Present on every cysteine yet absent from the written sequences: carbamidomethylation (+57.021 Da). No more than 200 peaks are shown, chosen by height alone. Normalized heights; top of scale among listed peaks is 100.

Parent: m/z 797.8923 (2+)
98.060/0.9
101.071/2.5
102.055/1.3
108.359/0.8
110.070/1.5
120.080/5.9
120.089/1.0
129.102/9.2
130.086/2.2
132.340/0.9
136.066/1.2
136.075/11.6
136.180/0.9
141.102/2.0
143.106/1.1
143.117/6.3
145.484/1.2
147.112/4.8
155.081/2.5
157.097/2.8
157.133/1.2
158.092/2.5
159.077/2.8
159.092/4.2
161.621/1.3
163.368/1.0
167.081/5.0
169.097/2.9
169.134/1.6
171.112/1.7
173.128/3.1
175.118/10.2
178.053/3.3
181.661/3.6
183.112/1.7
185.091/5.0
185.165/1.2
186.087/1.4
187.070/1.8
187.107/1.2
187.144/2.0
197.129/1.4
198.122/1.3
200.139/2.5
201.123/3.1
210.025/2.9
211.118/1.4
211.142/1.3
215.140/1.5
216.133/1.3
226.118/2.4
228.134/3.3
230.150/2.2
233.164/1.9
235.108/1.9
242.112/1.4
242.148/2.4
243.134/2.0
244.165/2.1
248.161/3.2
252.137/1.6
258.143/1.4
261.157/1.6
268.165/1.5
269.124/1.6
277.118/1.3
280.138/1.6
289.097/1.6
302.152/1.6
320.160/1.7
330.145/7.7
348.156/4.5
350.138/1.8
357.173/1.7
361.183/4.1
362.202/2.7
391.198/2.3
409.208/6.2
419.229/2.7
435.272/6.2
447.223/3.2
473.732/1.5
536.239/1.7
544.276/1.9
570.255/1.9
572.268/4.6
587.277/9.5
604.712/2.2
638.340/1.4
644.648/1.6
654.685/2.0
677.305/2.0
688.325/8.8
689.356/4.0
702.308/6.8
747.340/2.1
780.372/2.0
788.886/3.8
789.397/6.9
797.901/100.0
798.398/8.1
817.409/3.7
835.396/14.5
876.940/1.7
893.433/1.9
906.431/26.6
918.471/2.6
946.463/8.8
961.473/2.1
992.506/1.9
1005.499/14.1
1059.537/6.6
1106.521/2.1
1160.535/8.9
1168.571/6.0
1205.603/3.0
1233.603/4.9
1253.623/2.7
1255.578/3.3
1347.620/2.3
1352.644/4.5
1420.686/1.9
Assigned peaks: y1 +R at 175.118, y3 +GE at 361.183, y5 +PE at 587.277, y6 +T at 688.325, y7 +F at 835.396, y8 +A at 906.431, y9 +V at 1005.499, y10 +Y at 1168.571, y11 +S at 1255.578, y12 +P at 1352.644, b2 +(fo)-IT at 243.134, b6 at 689.356, y1-17 at 158.092, y5-17 at 570.255, b4-18 at 409.208, b5-18 at 572.268, a2 at 215.140, p-18^2 at 788.886, internal AFT-18 at 302.152, internal AFT at 320.160, internal PSY-18 at 330.145, internal PSY at 348.156, internal VAFT at 419.229, internal PSYV at 447.223, imm. E at 102.055, imm. F at 120.080, imm. Y at 136.075
Interpretation: (fo)-ITPSYVAFTPEGER
Estimated confidence: 85%
Chemical formula: C72H107N17O24 | Error: +1.6 ppm | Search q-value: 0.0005 | Protein match: Endoplasmic reticulum chaperone BiP (Hspa5, P20029) | Position in protein: 62-75 | Protein's organism: Mus musculus | Observed mass: 1593.770 Da

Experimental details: In terms of species, the sample is from Mus musculus. Experimental condition: material: keratinocytes; genotype: Cre-inducible TurboID-MAP3K1 transgenic. Digestion was done with trypsin. The mass spectrometer used was Orbitrap Eclipse, with HCD as the fragmentation method.